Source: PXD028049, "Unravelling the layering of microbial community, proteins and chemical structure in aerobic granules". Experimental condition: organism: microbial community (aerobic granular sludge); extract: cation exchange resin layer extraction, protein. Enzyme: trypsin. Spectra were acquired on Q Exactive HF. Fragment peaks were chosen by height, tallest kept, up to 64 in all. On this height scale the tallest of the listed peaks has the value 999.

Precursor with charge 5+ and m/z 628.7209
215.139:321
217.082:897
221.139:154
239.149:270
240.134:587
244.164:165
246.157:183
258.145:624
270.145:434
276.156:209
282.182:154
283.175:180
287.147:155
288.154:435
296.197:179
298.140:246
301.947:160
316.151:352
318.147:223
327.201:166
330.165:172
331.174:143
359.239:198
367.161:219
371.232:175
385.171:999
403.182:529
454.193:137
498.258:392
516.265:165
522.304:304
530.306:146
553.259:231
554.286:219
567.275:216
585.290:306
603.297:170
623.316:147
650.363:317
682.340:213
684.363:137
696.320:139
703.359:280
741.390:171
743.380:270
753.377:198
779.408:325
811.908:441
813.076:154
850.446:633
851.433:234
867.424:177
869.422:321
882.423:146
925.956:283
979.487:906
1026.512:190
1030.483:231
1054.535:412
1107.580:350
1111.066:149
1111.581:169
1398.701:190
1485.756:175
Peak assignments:
- b4-H2O+, 385.17
- y8+, 979.49
- int SE, 217.08
- y7+, 850.45
- int KE, 258.15
- int KE-H2O, 240.13
- b4+, 403.18
- y14++, 811.91
- a3+, 288.15
- y19++, 1054.54
- b5-H2O+, 498.26
- b3+, 316.15
- y9+, 1107.58
- y6+, 779.41
- y15++, 869.42
- y5+, 650.36
- b6-H2O+, 585.29
- y4+, 522.30
- y16++, 925.96
- y19+++, 703.36
- y13++, 743.38
- b3-H2O+, 298.14
- y9++, 554.29
- y3+, 359.24
- y12+, 1398.70
- y2+, 246.16
- y13+, 1485.76
- int LGSL, 371.23
- int SEL, 330.17
- b6+, 603.30
- b5+, 516.27
- y22+++, 813.08
- y20++, 1111.07
- b7-H2O+, 684.36
Suggested sequence: SDISISVSELGSLLDHSGPHKEAEQYIAR with an M+1 precursor (90%)
Modified residues: none
Formula: C135H216N38O48
Explained intensity: 68%